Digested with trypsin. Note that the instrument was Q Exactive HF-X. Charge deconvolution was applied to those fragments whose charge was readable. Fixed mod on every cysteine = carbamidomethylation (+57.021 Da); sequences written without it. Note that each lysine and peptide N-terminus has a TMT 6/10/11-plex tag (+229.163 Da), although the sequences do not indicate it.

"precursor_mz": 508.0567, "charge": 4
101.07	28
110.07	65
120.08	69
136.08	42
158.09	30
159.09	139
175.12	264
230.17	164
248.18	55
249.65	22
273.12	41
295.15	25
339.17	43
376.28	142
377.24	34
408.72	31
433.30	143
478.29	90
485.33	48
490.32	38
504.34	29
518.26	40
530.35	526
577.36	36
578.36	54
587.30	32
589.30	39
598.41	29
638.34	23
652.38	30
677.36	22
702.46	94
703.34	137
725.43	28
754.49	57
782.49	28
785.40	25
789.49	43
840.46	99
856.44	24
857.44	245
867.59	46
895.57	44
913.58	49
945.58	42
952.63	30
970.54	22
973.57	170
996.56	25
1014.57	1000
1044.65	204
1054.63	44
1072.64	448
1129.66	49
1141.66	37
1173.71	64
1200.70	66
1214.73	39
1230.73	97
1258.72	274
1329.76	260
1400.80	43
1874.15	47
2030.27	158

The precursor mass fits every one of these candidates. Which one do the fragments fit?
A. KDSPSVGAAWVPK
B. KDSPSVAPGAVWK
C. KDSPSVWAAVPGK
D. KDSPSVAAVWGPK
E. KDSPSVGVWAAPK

Choice C, KDSPSVWAAVPGK. Matched fragment ions of the b and y series: 7 for A, 5 for B, 10 for C, 7 for D and 6 for E.

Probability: 0.99
Explained peaks: 530.35: y3; 1072.64: b6; 1258.72: b7; 1329.76: b8; 1044.65: a6; 973.57: b5; 230.17: cleaved tag; 433.30: y2; 376.28: y1; 159.09: imm(W); 1230.73: a7; 702.46: b2; 478.29: b5-H2O(2+); 1054.63: b6-H2O; 789.49: b3; 1400.80: b9; 945.58: a5